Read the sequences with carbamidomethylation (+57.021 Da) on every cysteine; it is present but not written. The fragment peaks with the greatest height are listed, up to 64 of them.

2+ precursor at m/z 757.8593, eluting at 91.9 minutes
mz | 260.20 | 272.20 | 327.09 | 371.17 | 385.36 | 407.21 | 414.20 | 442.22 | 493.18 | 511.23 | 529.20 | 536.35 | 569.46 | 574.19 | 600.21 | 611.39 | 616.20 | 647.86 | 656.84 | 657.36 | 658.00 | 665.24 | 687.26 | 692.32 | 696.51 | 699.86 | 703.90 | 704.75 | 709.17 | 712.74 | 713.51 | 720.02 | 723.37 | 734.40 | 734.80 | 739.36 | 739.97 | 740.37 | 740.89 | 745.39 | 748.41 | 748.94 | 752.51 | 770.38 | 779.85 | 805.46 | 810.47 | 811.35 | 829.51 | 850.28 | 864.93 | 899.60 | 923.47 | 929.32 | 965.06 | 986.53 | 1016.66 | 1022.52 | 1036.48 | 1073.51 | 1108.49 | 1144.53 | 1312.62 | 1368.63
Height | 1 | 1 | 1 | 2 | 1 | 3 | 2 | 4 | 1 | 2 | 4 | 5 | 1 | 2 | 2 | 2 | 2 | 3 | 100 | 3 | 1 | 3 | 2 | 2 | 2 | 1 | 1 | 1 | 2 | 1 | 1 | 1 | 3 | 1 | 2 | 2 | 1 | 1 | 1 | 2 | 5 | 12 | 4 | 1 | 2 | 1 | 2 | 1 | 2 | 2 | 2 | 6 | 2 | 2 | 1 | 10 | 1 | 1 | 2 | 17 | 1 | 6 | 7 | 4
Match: MAPAASSFSEEFLK (secure, 99%)
Modified residues: none
Explained intensity: 72%
Bond coverage: 11 of 13
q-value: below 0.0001
Organism: Prymnesium parvum
Peak assignments: 407.21 (y3+ +FLK), 536.35 (y4+ +E), 665.24 (y5+ +E), 752.51 (y6+ +S), 899.60 (y7+ +F), 986.53 (y8+ +S), 1073.51 (y9+ +S), 1144.53 (y10+ +A), 1312.62 (y12+ +PA), 656.84 (y12++), 692.32 (y13++ +A), 371.17 (b4+), 442.22 (b5+ +A), 529.20 (b6+ +S), 1368.63 (b13+), 647.86 (y12-H2O++), 511.23 (b6-H2O+), 748.94 (precursor-H2O++)

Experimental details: Sample origin: Prymnesium parvum. The sample: strain: 12B1; material: lyophilized cell pellet; extract: tryptic peptides (urea/SDS lysate). Digestion protease: trypsin. Instrument and fragmentation method: Orbitrap Fusion, CID. Fragment masses are of low resolution, good to about 0.5 m/z.